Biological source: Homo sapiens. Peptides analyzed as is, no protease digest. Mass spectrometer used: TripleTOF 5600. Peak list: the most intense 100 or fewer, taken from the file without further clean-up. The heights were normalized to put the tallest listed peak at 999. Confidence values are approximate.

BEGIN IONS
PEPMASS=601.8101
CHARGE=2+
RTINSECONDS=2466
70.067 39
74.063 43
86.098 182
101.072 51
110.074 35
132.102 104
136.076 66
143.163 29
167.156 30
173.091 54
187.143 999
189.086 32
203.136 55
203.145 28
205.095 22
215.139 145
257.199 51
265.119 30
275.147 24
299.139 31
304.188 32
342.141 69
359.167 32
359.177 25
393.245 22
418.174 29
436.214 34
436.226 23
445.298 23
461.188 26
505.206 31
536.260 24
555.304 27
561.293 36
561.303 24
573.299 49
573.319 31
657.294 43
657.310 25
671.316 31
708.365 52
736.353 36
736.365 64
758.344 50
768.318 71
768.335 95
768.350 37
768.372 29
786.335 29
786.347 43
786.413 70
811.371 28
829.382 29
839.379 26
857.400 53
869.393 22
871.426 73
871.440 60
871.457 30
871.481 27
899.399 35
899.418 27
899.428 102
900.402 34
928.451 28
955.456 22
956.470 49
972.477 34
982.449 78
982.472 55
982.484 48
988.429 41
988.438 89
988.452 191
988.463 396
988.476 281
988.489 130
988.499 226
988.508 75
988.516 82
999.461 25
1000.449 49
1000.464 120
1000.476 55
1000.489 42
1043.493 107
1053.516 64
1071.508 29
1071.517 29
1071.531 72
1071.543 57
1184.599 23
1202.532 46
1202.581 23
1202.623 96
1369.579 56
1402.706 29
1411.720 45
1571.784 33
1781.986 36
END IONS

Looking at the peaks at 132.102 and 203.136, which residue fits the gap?
The spacing comes out at 71.034. That corresponds to alanine (A), residue mass 71.037.

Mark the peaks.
[(132.10, "y1"), (203.14, "y2"), (304.19, "y3"), (786.41, "y6"), (988.48, "y8"), (215.14, "b2"), (573.30, "b5"), (736.37, "b6"), (899.43, "b7"), (1000.48, "b8"), (1071.51, "b9"), (536.26, "b9(2+)"), (982.47, "b8-H2O"), (187.14, "a2"), (708.37, "a6"), (871.43, "a7"), (972.48, "a8"), (359.17, "internal-SDR"), (86.10, "imm(L/I)"), (136.08, "imm(Y)")]

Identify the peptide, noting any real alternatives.
TISDRYYTAL (confidence 0.99)

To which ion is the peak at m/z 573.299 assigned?
Peak m/z 573.299 -> b5: the first 5 residues (TISDR), charge 1+.

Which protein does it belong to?
CCAAT/enhancer-binding protein zeta (CEBPZ, Q03701), residues 539 to 548.

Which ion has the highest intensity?
Peak at m/z 187.143, assigned a2: the first 2 residues (TI), charge 1+, minus CO.